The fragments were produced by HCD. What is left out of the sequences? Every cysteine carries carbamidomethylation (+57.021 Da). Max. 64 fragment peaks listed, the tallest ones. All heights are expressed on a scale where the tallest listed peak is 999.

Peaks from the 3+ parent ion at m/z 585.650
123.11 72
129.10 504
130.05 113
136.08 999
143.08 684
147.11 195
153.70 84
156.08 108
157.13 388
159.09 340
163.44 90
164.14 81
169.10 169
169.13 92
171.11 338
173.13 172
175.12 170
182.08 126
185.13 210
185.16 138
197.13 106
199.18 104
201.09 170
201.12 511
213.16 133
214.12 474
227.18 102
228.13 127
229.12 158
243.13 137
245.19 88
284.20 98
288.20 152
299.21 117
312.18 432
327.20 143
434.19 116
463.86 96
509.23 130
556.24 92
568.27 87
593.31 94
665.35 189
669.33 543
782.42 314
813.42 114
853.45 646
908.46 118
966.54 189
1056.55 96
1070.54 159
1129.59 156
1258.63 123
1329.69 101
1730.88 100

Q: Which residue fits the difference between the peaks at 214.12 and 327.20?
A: The gap amounts to 113.08; the matching residue is leucine or isoleucine (L/I) at residue mass 113.08.

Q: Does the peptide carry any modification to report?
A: No, nothing to report.

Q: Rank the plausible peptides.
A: AAALVAEYLALLEDHR - high

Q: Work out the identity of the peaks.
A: y1 175.12 | y2 312.18 | y4 556.24 | y5 669.33 | y6 782.42 | y7 853.45 | y8 966.54 | y9 1129.59 | y10 1258.63 | y11 1329.69 | y11^2 665.35 | b2 143.08 | b3 214.12 | b4 327.20 | a4 299.21 | internal AL-CO 157.13 | internal VA 171.11 | internal AL 185.13 | internal LV-CO 185.16 | internal LL-CO 199.18 | internal AE 201.09 | internal LV 213.16 | internal LL 227.18 | internal LE 243.13 | internal ALV 284.20 | imm(Y) 136.08